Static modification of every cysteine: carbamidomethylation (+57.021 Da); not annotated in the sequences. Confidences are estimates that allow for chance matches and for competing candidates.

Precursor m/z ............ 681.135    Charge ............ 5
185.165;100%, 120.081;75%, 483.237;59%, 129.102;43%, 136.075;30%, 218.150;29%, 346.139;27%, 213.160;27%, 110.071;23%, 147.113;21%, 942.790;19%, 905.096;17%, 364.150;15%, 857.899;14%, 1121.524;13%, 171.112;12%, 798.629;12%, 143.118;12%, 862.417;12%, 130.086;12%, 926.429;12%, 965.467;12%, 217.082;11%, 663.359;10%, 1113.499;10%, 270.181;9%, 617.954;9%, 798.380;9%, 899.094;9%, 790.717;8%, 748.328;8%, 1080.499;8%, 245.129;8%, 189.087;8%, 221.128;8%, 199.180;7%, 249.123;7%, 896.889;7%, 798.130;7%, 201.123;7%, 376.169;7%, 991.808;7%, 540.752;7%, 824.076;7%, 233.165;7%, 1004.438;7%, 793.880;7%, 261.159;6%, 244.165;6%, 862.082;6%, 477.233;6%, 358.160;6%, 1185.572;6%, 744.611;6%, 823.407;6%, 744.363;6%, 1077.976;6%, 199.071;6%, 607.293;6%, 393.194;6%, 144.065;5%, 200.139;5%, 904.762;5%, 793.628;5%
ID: LVDTFLEDVKNLYHSEAFSIN(deam)FRDAEEAK
Est. probability: 0.90
PTMs: deamidation on N21; Chemical formula: C153H229N37O51; Matched intensity: 75%; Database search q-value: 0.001; From protein: Alpha-1-antiproteinase (SERPINA1, P34955); Residues: 148-176; Organism: Bos taurus; Measured neutral mass: 3400.639 Da; Order not shown by the fragments: L1-V2, D3-T4, E7-V9, N11-Y13, S15-I20, F22-E27
Annotated peaks:
ion	m/z
immonium H	110.071
immonium F	120.081
y1-H2O	129.102
y1-NH3	130.086
immonium Y	136.075
y1	147.113
a2	185.165
internal DT-CO	189.087
internal DT-H2O	199.071
y2-H2O	200.139
y2-NH3	201.123
b2	213.160
internal DT	217.082
y2	218.150
internal TF-CO	221.128
internal FL-CO	233.165
internal TF	249.123
internal FL	261.159
internal DTF-H2O	346.139
internal LED	358.160
internal DTF	364.150
internal DTFL	477.233
y8++	483.237
y9++	540.752
y16+++	617.954
y20+++	790.717
y15++	857.899
y23+++	905.096
y16++	926.429
y24+++	942.790
y8	965.467
y25+++	991.808
y9	1080.499
y19++	1121.524
y20++	1185.572

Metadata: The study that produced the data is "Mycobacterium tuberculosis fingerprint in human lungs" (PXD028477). The study covers Homo sapiens and Mycobacterium tuberculosis H37Rv. Sample details: material: exhaled breath condensate; extract: total protein, trypsin digest. Protease for the digest: trypsin. The spectra were recorded on Q Exactive HF-X.